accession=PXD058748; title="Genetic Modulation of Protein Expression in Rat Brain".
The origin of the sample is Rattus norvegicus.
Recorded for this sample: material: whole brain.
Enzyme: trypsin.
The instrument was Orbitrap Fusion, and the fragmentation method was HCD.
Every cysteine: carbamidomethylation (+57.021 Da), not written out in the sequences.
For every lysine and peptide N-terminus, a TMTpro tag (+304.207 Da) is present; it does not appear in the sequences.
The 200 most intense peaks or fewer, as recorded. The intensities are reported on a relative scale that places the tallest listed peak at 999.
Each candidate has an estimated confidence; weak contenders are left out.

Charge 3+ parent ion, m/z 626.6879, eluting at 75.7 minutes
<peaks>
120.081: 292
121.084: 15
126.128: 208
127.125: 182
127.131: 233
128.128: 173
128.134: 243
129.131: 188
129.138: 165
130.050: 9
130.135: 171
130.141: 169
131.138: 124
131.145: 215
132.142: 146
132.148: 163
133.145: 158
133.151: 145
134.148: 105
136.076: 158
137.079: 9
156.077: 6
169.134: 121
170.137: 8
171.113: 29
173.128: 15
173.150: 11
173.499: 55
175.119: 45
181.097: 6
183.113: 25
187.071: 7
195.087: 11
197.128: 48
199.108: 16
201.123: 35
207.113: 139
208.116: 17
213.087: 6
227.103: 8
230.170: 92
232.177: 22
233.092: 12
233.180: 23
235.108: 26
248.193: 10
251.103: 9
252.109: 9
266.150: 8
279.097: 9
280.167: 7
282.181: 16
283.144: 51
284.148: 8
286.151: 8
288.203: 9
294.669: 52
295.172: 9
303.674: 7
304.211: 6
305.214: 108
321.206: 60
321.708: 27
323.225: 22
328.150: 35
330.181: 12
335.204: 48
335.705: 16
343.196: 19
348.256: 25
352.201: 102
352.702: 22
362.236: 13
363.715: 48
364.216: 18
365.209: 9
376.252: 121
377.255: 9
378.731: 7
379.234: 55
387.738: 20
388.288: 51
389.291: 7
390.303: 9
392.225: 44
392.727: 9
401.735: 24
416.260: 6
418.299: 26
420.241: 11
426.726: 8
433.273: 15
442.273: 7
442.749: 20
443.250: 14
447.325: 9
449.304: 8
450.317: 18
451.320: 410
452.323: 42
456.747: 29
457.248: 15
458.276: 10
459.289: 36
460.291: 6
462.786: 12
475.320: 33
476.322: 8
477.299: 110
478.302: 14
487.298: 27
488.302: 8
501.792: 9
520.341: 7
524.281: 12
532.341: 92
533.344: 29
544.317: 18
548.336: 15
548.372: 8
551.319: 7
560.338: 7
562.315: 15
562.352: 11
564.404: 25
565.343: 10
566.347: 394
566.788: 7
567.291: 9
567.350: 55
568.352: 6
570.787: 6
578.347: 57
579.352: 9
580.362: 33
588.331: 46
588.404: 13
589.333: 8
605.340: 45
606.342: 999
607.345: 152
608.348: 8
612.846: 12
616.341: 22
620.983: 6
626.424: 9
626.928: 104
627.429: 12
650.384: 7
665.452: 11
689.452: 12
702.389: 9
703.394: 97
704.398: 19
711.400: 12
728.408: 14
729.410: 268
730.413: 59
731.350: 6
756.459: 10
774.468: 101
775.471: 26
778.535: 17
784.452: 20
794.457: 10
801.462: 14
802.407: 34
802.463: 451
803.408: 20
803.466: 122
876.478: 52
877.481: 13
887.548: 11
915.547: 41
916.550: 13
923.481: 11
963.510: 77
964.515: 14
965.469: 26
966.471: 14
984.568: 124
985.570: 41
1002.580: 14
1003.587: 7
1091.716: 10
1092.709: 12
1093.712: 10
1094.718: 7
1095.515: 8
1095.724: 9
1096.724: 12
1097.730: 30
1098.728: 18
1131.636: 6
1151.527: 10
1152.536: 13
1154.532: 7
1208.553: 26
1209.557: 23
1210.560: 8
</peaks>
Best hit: ATEPVISFYDK
Confidence: 99%
Mods: only the fixed ones
Mass error: -0.7 ppm
Bond coverage: 10 of 10
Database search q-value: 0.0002
Neutral mass: 1877.042 Da
Identified fragments:
mz,ion
120.081,imm. F
121.084,imm. F isotope
126.128,reporter
127.125,reporter
127.131,reporter
128.128,reporter
128.134,reporter
129.131,reporter
129.138,reporter
130.135,reporter
130.141,reporter
131.138,reporter
131.145,reporter
132.142,reporter
132.148,reporter
133.145,reporter
133.151,reporter
134.148,reporter
136.076,imm. Y
137.079,imm. Y isotope
169.134,PV-CO internal
170.137,PV-CO internal isotope
173.128,IS-CO internal
183.113,IS-H2O internal
197.128,PV internal
199.108,EP-CO internal
201.123,IS internal
207.113,SF-CO internal
208.116,SF-CO internal isotope
227.103,EP internal
235.108,SF internal
251.103,YD-CO internal
279.097,YD internal
305.214,whole tag
328.150,TEP internal
348.256,a1
365.209,y3²⁺
376.252,b1
377.255,b1 isotope
449.304,a2
451.320,y1
452.323,y1 isotope
459.289,b2-H2O
460.291,b2-H2O isotope
477.299,b2
478.302,b2 isotope
544.317,PVISF internal
548.336,y2-H2O
566.347,y2
567.350,y2 isotope
568.352,y2 2nd isotope
578.347,a3
579.352,a3 isotope
588.331,y7²⁺
606.342,b3
607.345,b3 isotope
608.348,b3 2nd isotope
703.394,b4
704.398,b4 isotope
711.400,y3-H2O
729.410,y3
730.413,y3 isotope
774.468,a5
775.471,a5 isotope
784.452,b5-H2O
802.463,b5
803.466,b5 isotope
876.478,y4
877.481,y4 isotope
887.548,a6
915.547,b6
916.550,b6 isotope
963.510,y5
964.515,y5 isotope
984.568,b7-H2O
985.570,b7-H2O isotope
1002.580,b7
1003.587,b7 isotope
1131.636,b8-H2O